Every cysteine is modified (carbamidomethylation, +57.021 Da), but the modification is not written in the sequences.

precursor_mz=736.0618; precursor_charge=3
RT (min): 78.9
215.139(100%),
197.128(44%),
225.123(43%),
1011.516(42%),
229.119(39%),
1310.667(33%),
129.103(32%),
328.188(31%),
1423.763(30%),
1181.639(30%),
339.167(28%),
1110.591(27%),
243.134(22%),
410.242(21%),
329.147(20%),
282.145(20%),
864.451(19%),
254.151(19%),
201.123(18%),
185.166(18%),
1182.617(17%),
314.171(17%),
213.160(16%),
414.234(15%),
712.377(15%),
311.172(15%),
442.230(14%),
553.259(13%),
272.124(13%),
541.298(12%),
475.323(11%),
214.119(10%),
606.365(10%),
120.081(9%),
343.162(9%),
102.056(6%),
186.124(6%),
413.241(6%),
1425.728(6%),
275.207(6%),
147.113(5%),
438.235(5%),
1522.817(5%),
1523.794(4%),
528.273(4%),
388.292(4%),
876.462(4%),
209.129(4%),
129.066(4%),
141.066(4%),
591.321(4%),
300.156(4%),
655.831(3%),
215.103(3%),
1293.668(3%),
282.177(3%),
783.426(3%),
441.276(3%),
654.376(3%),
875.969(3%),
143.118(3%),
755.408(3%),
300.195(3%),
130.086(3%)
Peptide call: ELGGVDLVIEAVFEEMSLKK, probability 0.99
Modifications: none | Elemental formula: C99H164N22O32S | Error: +1.5 ppm | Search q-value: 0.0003 | Protein's organism: Homo sapiens | Measured neutral mass: 2205.164 Da
Peak identities: y(1) at 147.11, y(2) at 275.21, y(3) at 388.29, y(4) at 475.32, y(5) at 606.37, y(7) at 864.45, y(8) at 1011.52, y(9) at 1110.59, y(10) at 1181.64, y(10)++ at 591.32, y(11) at 1310.67, y(11)++ at 655.83, y(12) at 1423.76, y(12)++ at 712.38, y(13) at 1522.82, y(15)++ at 875.97, b(2) at 243.13, b(3) at 300.16, b(8) at 783.43, y(1)-H2O at 129.10, y(1)-NH3 at 130.09, b(2)-H2O at 225.12, b(3)-H2O at 282.15, b(4)-H2O at 339.17, b(5)-H2O at 438.24, b(6)-H2O at 553.26, a(1) at 102.06, a(2) at 215.14, internal LV-CO at 185.17, internal SL at 201.12, internal LV at 213.16, internal GGV at 214.12, internal VD at 215.10, internal DL at 229.12, internal GVD at 272.12, internal IEA at 314.17, internal VDL at 328.19, internal GGVD at 329.15, internal VIEA at 413.24, Imm-F at 120.08

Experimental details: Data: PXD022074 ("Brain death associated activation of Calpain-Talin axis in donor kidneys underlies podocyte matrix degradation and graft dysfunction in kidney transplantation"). The biological source of the sample is Homo sapiens. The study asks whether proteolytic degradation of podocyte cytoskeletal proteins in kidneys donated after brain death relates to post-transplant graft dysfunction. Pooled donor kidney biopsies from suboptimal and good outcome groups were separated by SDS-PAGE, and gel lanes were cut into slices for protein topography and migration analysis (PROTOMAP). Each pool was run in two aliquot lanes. Experimental condition: run type: fraction series; material: kidney cortex biopsy, pooled; fraction: gel slice 10. Cleavage enzyme: trypsin. Acquisition was done on Q Exactive HF.